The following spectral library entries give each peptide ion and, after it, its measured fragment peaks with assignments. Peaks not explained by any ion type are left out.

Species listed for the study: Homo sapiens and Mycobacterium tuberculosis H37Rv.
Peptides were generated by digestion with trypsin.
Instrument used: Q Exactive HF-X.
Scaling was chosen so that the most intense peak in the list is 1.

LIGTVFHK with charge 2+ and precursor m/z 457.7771
mz:110.07 int:0.247 "imm H"
mz:120.08 int:0.280 "imm F"
mz:129.10 int:0.239 "y1-18"
mz:130.09 int:0.085 "y1-17"
mz:147.11 int:0.125 "y1"
mz:199.18 int:1.000 "a2"
mz:227.18 int:0.115 "b2"
mz:240.13 int:0.072 "internal GTV-18"
mz:257.14 int:0.031 "internal FH-28"
mz:258.14 int:0.049 "internal GTV"
mz:266.16 int:0.160 "y2-18"
mz:284.17 int:0.304 "y2"
mz:285.13 int:0.119 "internal FH"
mz:431.24 int:0.145 "y3"
mz:530.31 int:0.056 "y4"
mz:631.36 int:0.047 "y5"
mz:670.37 int:0.161 "y6-18"
mz:688.38 int:0.703 "y6"
mz:801.46 int:0.126 "y7"
Chance of being right: 99%

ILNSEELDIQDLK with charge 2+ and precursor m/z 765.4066
mz:101.07 int:0.158 "imm Q"
mz:102.06 int:0.198 "imm E"
mz:129.10 int:1.000 "y1-18"
mz:130.09 int:0.414 "y1-17"
mz:147.11 int:0.601 "y1"
mz:199.18 int:0.970 "a2"
mz:202.08 int:0.173 "internal NS"
mz:217.08 int:0.109 "internal SE"
mz:227.18 int:0.492 "b2"
mz:228.13 int:0.142 "internal LN"
mz:260.20 int:0.293 "y2"
mz:331.12 int:0.096 "internal NSE"
mz:341.22 int:0.128 "b3"
mz:357.18 int:0.109 "internal DIQ"
mz:375.22 int:0.165 "y3"
mz:503.28 int:0.266 "y4"
mz:616.37 int:0.287 "y5"
mz:731.39 int:0.330 "y6"
mz:844.48 int:0.331 "y7"
mz:973.52 int:0.327 "y8"
mz:1102.57 int:0.185 "y9"
mz:1189.60 int:0.350 "y10"
mz:1286.61 int:0.123 "y11-17"
mz:1303.64 int:0.411 "y11"
Chance of being right: 99%